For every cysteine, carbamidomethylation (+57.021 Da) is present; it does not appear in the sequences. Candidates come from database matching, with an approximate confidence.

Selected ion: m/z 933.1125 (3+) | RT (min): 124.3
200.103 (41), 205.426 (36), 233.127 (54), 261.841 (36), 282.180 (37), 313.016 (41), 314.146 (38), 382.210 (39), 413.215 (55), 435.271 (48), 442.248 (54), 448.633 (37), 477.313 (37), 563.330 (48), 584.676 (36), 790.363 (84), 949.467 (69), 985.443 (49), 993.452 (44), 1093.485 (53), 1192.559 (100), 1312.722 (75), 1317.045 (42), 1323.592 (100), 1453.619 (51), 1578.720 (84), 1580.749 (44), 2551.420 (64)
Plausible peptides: {"GQVQTAQVFPYPSAMNEEQEQFLR": "probable"}
Modifications: none | Molecular formula: C123H185N33O40S | Calculated mass: 2796.3177 Da | Precursor mass error: -0.7 ppm | Explained intensity: 37% | Backbone bonds with an ion: 8 of 23 | Source protein: Very long-chain specific acyl-CoA dehydrogenase, mitochondrial (ACADVL, A0A671WET0) | Protein positions: 84-107 | Organism: Sparus aurata | Measured neutral mass: 2796.316 Da | Order taken from the database: G1-Q4, T5-V8, F9-Y11, P12-A14, N16-E17, E18-E20, F22-R24
Matched peaks:
mz,ion
413.22,b4
435.27,y3
563.33,y4
949.47,y7
993.45,y16++
1192.56,y9
1323.59,y10
1578.72,y13

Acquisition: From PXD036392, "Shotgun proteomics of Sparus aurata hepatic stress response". The sample derives from Sparus aurata. The sample: material: liver; trial: overcrowding; time: 54 days. Protein digestion was performed with trypsin. For these measurements the instrument was Q Exactive.